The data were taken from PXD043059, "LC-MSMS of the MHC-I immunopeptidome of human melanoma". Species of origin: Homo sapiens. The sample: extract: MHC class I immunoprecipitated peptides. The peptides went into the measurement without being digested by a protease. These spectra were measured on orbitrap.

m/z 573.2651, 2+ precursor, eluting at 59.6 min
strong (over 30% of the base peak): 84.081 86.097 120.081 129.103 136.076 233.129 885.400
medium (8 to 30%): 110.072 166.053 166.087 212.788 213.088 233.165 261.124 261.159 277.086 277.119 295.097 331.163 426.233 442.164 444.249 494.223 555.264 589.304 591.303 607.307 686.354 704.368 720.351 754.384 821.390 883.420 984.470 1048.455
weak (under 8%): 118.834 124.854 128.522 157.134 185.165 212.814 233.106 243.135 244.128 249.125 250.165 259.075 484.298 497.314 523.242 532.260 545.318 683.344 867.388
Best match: PYSDKLFEM(+15.99)
Assignment confidence: 0.99
Competing matches: -
Molecular formula: C52H76N10O17S
Calculated monoisotopic mass: 1144.5111 Da
Intensity explained: 65%
Cleavages seen: 6 of 8
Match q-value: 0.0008
From protein: MICOS complex subunit MIC60 (IMMT, Q16891)
Position in protein: 80-88
Observed mass: 1144.516 Da
Order taken from the database: S3-D4, K5-L6
Peak assignments: 84.081 immonium K-NH3; 86.097 immonium L/I; 120.081 immonium F; 136.076 immonium Y; 166.053 y1; 233.129 a2; 233.165 internal LF-CO; 244.128 internal DK; 249.125 internal FE-CO; 261.124 b2; 261.159 internal LF; 277.086 y2-H2O; 277.119 internal FE; 295.097 y2; 331.163 internal SDK; 442.164 y3; 444.249 internal SDKL; 494.223 internal YSDK; 683.344 y5; 686.354 b6-H2O; 704.368 b6; 867.388 y7-H2O; 885.400 y7; 984.470 y8-CH4SO; 1048.455 y8